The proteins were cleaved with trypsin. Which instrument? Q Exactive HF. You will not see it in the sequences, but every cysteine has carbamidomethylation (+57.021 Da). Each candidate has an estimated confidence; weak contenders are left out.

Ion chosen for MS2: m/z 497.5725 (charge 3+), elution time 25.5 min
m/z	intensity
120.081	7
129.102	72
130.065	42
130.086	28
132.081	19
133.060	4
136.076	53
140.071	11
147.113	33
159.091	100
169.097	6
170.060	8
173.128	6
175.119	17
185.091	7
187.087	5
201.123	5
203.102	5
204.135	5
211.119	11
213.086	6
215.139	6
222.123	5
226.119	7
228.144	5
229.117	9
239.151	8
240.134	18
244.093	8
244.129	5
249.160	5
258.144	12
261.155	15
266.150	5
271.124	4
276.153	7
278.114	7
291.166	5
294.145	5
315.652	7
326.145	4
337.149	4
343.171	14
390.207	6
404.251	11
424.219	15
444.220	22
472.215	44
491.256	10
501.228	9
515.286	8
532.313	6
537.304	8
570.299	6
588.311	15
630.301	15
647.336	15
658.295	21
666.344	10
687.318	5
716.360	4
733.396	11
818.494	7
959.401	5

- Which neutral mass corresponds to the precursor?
  It is 1489.696 Da, since (m/z − 1.00728) × 3 gives that value.

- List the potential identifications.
  1) ARDEWWDQKEK, 99%

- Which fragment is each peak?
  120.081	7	?
129.102	72	y(1)-H2O
130.065	42	?
130.086	28	y(1)-NH3
132.081	19	?
133.060	4	?
136.076	53	?
140.071	11	?
147.113	33	y(1)
159.091	100	imm. W
169.097	6	?
170.060	8	?
173.128	6	?
175.119	17	?
185.091	7	?
187.087	5	?
201.123	5	?
203.102	5	?
204.135	5	?
211.119	11	b(2)-NH3
213.086	6	?
215.139	6	?
222.123	5	?
226.119	7	?
228.144	5	b(2)
229.117	9	?
239.151	8	?
240.134	18	?
244.093	8	?
244.129	5	?
249.160	5	?
258.144	12	y(2)-H2O
261.155	15	?
266.150	5	?
271.124	4	?
276.153	7	y(2)
278.114	7	?
291.166	5	?
294.145	5	?
315.652	7	?
326.145	4	b(3)-NH3
337.149	4	?
343.171	14	b(3)
390.207	6	?
404.251	11	y(3)
424.219	15	?
444.220	22	a(4)
472.215	44	b(4)
491.256	10	?
501.228	9	internal DQKE
515.286	8	y(4)-NH3
532.313	6	y(4)
537.304	8	?
570.299	6	?
588.311	15	?
630.301	15	a(5)
647.336	15	y(5)
658.295	21	b(5)
666.344	10	?
687.318	5	?
716.360	4	?
733.396	11	?
818.494	7	?
959.401	5	b(7)